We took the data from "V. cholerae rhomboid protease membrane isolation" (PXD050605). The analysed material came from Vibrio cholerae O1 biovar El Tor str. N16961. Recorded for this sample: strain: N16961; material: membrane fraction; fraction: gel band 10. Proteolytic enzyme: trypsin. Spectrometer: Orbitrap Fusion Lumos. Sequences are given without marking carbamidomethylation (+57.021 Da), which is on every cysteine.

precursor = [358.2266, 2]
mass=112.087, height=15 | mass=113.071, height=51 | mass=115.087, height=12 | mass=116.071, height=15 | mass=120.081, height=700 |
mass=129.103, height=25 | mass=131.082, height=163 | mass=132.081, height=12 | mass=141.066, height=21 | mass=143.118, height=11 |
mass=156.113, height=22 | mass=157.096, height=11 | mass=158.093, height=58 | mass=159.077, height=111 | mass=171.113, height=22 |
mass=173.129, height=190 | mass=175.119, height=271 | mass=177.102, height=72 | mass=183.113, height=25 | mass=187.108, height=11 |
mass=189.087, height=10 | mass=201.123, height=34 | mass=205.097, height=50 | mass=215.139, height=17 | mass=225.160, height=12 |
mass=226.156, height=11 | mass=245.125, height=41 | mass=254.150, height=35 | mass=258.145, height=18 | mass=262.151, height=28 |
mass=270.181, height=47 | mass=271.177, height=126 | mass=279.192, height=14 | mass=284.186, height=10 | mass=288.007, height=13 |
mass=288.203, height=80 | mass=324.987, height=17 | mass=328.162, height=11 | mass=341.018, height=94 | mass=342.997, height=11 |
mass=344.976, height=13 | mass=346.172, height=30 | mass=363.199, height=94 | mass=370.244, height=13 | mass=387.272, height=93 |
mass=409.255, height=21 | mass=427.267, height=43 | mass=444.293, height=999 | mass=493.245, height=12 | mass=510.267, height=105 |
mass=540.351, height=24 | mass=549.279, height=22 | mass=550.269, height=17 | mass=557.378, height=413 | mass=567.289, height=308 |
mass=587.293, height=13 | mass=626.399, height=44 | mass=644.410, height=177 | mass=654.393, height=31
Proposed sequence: ASLGVLR, near certain
Formula: C31H58N10O9
Calculated mass: 714.4388 Da
Precursor error: -0.2 ppm
Cleavages seen: 6 of 6
Protein match: Glycine--tRNA ligase beta subunit (glyS, Q9KVW8)
Location: 481-487
Species: Vibrio cholerae
Observed mass: 714.439 Da
Stretches of unproven order: none
Peak identities:
112.087 → immonium R-NH3
129.103 → GV-CO internal
131.082 → a2
141.066 → b2-H2O
143.118 → LG-CO internal
157.096 → GV internal
158.093 → y1-NH3
159.077 → b2
171.113 → LG internal
173.129 → SL-CO internal
175.119 → y1
183.113 → SL-H2O internal
201.123 → SL internal
254.150 → b3-H2O
258.145 → SLG internal
270.181 → LGV internal
271.177 → y2-NH3
279.192 → y5++
288.203 → y2
370.244 → y3-NH3
387.272 → y3
427.267 → y4-NH3
444.293 → y4
540.351 → y5-NH3
557.378 → y5
626.399 → y6-H2O
644.410 → y6